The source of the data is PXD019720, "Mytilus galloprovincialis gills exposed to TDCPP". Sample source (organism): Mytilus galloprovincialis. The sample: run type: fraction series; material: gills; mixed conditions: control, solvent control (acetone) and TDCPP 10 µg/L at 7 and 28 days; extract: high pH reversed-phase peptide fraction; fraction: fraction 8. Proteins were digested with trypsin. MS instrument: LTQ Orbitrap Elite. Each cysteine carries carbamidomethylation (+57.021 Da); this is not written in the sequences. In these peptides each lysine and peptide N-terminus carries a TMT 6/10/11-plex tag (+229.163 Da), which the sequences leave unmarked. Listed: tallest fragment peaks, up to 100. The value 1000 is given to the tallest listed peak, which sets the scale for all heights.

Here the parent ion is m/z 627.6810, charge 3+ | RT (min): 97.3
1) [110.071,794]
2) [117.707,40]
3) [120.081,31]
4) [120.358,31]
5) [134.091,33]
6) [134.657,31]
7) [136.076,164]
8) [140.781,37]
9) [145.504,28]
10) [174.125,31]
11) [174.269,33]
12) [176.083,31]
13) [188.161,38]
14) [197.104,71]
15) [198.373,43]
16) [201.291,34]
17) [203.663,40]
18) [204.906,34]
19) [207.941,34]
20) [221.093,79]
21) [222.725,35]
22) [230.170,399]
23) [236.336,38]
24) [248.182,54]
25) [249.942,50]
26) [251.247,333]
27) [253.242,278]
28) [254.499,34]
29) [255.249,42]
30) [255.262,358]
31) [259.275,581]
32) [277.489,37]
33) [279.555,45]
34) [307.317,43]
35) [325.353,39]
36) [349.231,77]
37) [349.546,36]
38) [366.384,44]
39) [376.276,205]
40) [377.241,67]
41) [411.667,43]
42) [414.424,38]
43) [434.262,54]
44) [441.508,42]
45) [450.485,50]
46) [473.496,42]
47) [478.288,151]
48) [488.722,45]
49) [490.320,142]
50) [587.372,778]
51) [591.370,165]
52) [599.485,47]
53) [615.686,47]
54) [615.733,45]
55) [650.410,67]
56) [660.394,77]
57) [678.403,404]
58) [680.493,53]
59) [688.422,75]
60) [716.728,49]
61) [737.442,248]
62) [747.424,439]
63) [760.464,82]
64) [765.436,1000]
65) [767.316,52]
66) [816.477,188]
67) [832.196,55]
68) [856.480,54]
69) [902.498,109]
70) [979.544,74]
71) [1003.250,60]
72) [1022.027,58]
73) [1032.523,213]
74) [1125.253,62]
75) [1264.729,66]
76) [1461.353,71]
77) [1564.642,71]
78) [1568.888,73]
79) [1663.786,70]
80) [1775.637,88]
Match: FTLSSHYGATPNK (confidence 0.99)
PTMs: only the fixed ones
Elemental formula: C80[13C]8H135N19[15N]2O24
Calculated mass: 1880.0198 Da
Mass error: +0.7 ppm
Matched intensity: 57%
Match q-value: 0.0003
Measured neutral mass: 1880.021 Da
Stretches of unproven order: G8-A9
Peaks accounted for: 376.276 -> y(1)+, 490.320 -> y(2)+, 587.372 -> y(3)+, 688.422 -> y(4)+, 816.477 -> y(6)+, 979.544 -> y(7)+, 377.241 -> b(1)+, 478.288 -> b(2)+, 591.370 -> b(3)+, 678.403 -> b(4)+, 765.436 -> b(5)+, 902.498 -> b(6)+, 660.394 -> b(4)-H2O+, 747.424 -> b(5)-H2O+, 650.410 -> a(4)+, 737.442 -> a(5)+, 221.093 -> YG internal, 110.071 -> immonium H, 120.081 -> immonium F, 136.076 -> immonium Y, 230.170 -> intact tag